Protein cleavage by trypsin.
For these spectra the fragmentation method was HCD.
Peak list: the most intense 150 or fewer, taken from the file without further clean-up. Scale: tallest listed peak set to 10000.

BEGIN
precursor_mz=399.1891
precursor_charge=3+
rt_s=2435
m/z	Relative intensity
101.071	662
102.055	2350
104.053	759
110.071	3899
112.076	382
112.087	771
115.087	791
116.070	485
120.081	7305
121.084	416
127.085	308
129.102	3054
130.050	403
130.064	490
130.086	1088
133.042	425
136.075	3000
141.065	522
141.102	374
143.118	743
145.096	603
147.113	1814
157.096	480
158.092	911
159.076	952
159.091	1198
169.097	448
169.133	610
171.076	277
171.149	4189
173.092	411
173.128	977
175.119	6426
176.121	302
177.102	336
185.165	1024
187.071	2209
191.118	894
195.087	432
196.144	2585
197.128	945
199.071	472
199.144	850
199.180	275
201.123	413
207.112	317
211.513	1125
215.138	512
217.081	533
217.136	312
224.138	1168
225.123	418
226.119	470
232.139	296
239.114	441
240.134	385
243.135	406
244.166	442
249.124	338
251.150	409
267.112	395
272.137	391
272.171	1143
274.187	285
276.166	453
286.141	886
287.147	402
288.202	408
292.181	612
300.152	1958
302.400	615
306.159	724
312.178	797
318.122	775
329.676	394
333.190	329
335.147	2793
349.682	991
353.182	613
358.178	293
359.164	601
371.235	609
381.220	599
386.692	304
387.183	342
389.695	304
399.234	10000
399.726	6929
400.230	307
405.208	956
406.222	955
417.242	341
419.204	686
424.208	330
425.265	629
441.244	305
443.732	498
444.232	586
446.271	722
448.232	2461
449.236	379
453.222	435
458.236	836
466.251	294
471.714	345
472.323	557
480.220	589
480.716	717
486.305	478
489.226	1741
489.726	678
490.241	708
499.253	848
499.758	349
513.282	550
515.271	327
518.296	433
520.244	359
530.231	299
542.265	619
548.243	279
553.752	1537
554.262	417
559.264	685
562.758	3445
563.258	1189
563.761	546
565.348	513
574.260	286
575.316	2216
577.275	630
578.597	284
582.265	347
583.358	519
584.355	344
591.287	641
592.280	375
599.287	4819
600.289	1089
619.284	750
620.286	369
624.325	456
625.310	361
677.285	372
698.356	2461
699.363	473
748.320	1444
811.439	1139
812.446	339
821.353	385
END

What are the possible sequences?
AFRDEELC(cam)R [99%]

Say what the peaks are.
{"102.06": "imm E", "112.09": "imm R-NH3", "120.08": "imm F", "121.08": "imm F isotope", "133.04": "imm C(cam)", "158.09": "y1-NH3", "175.12": "y1", "176.12": "y1 isotope", "191.12": "a2", "318.12": "y2-NH3", "335.15": "y2", "358.18": "b3-NH3", "419.20": "FRD internal", "448.23": "y3", "449.24": "y3 isotope", "480.22": "y7-H2O 2+", "480.72": "y7-NH3 2+", "489.23": "y7 2+", "489.73": "y7 2+ isotope", "490.24": "b4", "548.24": "FRDE internal", "553.75": "y8-H2O 2+", "554.26": "y8-H2O 2+ isotope", "559.26": "y4-H2O", "562.76": "y8 2+", "563.26": "y8 2+ isotope", "563.76": "y8 2+ 2nd isotope", "577.28": "y4", "591.29": "a5", "619.28": "b5", "620.29": "b5 isotope", "748.32": "b6", "821.35": "y6"}

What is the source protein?
Attractin-like protein 1 (Atrnl1, Q6A051, Mus musculus), residues 616 to 624 (shared; other genes: 2).